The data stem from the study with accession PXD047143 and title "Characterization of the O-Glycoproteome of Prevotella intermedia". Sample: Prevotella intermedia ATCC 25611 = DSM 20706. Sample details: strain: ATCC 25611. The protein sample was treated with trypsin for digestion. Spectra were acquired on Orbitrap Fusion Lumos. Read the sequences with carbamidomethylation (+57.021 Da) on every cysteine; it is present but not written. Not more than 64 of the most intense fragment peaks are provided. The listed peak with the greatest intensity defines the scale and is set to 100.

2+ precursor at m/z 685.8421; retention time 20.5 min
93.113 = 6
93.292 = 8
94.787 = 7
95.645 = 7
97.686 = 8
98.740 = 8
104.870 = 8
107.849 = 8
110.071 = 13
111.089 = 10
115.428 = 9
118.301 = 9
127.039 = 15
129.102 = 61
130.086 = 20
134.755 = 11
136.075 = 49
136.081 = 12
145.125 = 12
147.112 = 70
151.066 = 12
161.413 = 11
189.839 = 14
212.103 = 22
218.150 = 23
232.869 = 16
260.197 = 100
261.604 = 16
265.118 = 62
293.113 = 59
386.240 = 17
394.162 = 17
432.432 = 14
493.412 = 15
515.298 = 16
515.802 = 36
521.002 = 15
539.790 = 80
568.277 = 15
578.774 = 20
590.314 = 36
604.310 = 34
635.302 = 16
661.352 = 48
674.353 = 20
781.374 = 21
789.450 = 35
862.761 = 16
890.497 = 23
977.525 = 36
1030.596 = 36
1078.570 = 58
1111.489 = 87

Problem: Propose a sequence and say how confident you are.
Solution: YETSTKAGGTDIK
How sure: 0.99

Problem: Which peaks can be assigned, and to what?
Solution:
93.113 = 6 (unassigned)
93.292 = 8 (unassigned)
94.787 = 7 (unassigned)
95.645 = 7 (unassigned)
97.686 = 8 (unassigned)
98.740 = 8 (unassigned)
104.870 = 8 (unassigned)
107.849 = 8 (unassigned)
110.071 = 13 (unassigned)
111.089 = 10 (unassigned)
115.428 = 9 (unassigned)
118.301 = 9 (unassigned)
127.039 = 15 (unassigned)
129.102 = 61 (y1-18)
130.086 = 20 (y1-17)
134.755 = 11 (unassigned)
136.075 = 49 (imm Y)
136.081 = 12 (unassigned)
145.125 = 12 (unassigned)
147.112 = 70 (y1)
151.066 = 12 (unassigned)
161.413 = 11 (unassigned)
189.839 = 14 (unassigned)
212.103 = 22 (unassigned)
218.150 = 23 (unassigned)
232.869 = 16 (unassigned)
260.197 = 100 (y2)
261.604 = 16 (unassigned)
265.118 = 62 (a2)
293.113 = 59 (b2)
386.240 = 17 (unassigned)
394.162 = 17 (b3)
432.432 = 14 (unassigned)
493.412 = 15 (unassigned)
515.298 = 16 (unassigned)
515.802 = 36 (unassigned)
521.002 = 15 (unassigned)
539.790 = 80 (y11^2+)
568.277 = 15 (unassigned)
578.774 = 20 (unassigned)
590.314 = 36 (y6)
604.310 = 34 (y12^2+)
635.302 = 16 (unassigned)
661.352 = 48 (y7)
674.353 = 20 (unassigned)
781.374 = 21 (b7)
789.450 = 35 (y8)
862.761 = 16 (unassigned)
890.497 = 23 (y9)
977.525 = 36 (y10)
1030.596 = 36 (unassigned)
1078.570 = 58 (y11)
1111.489 = 87 (b11)

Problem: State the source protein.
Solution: Outer membrane protein beta-barrel domain-containing protein (CTM59_11405, A0A2M8TIR3), residues 482 to 494 (other genes whose proteins hold it: 3).

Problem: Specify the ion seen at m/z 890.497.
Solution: m/z 890.497 represents y9, namely the last 9 residues (TKAGGTDIK), charge 1+.

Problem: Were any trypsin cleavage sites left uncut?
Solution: 1: after K6.